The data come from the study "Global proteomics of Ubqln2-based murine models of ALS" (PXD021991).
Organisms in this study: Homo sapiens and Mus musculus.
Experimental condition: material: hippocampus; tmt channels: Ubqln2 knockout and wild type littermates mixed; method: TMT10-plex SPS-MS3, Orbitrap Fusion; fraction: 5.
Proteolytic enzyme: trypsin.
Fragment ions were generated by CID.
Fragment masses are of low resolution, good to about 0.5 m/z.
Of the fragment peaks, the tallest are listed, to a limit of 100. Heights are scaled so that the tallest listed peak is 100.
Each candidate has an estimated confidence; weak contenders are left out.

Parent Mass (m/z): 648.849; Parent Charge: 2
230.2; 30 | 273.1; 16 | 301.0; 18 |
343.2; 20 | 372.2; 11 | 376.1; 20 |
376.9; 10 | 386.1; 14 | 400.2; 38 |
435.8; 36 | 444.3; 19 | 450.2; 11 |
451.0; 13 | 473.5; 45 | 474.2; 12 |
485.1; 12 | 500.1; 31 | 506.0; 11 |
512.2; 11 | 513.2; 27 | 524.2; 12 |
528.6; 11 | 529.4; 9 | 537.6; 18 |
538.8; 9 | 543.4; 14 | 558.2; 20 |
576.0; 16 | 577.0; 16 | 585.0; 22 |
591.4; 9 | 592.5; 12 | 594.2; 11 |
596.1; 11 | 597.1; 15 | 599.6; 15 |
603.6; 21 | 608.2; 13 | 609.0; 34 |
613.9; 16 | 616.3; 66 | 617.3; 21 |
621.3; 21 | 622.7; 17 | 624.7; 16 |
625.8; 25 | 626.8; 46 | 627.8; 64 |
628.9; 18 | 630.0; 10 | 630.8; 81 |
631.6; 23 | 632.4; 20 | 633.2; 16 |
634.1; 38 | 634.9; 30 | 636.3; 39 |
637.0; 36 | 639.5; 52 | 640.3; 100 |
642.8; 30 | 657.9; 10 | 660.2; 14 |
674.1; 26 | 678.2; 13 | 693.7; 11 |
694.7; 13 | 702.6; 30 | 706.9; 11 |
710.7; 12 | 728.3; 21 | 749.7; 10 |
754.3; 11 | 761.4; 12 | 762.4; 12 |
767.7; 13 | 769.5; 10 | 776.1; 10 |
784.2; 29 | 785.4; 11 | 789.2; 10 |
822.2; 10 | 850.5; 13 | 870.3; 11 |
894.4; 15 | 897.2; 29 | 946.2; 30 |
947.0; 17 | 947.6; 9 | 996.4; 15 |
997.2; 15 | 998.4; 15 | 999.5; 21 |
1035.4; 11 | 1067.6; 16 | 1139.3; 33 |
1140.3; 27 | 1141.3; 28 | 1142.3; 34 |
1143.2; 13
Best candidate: [TMT6plex]-AVIFTC[Carbamidomethyl]GGSR
Est. probability: 0.98
Modified residues: a TMT 6/10/11-plex tag on the N-terminus and carbamidomethylation on C6
Calculated mass: 1295.6859 Da
Share of listed intensity explained: 16%
Cleavages seen: 7 of 9
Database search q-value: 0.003
Precursor neutral mass: 1295.683 Da
Fragment ions:
m/z 273.1: a1
m/z 301.0: b1
m/z 372.2: a2
m/z 376.1: y4
m/z 400.2: b2
m/z 485.1: a3
m/z 513.2: b3
m/z 637.0: y6
m/z 639.5: p-H2O^2+
m/z 660.2: b4
m/z 761.4: b5
m/z 784.2: y7
m/z 785.4: y7 isotope
m/z 897.2: y8
m/z 996.4: y9
m/z 1035.4: b8